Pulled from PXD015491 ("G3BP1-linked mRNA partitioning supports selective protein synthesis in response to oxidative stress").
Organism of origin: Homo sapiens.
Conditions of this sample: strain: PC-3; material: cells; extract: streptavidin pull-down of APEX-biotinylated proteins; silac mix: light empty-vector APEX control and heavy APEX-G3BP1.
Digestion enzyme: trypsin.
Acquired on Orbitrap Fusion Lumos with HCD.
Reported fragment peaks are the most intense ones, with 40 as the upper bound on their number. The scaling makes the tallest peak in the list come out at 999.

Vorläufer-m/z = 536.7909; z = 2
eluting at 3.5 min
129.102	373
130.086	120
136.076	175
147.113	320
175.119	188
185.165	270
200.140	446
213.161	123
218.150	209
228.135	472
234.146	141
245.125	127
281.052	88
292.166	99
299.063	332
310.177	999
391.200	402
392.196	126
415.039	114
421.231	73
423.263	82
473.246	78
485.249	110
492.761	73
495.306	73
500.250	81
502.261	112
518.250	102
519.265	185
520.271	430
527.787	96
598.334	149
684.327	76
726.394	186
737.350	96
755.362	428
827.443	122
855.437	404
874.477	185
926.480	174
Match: ARQELQEAK (secure)
Modifications: none
Molecular formula: C44H77N15O16
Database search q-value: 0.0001
Protein: Nuclear mitotic apparatus protein 1 (NUMA1, Q14980)
Species: Homo sapiens
Ion assignments: y1 147.11 | y2 218.15 | b4 485.25 | b5 598.33 | b6 726.39 | b7 855.44 | b8 926.48 | y1-H2O 129.10 | y1-NH3 130.09 | y2-H2O 200.14 | y8-NH3²⁺ 492.76 | a7 827.44 | parent-H2O²⁺ 527.79